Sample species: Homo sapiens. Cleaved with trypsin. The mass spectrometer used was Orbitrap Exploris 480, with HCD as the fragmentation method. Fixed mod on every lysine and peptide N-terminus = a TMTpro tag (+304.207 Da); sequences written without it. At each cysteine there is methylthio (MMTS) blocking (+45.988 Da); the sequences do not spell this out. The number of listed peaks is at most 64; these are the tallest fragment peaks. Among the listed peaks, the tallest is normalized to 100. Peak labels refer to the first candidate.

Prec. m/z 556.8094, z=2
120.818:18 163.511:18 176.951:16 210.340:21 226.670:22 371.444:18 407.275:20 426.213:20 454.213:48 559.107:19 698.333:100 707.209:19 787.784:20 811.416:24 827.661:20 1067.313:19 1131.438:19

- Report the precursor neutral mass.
  The m/z less the proton mass (1.00728), all multiplied by 2, is 1111.604 Da.

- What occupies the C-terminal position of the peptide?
  Leucine or isoleucine (L/I).

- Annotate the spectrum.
  426.21  a1+
454.21  b1+
698.33  b3+
811.42  b4+

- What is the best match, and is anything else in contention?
  CPFIVAL
Confidence: 0.85
Other contenders: nothing close

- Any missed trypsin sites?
  No, none.

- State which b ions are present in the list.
  b1, b3 and b4.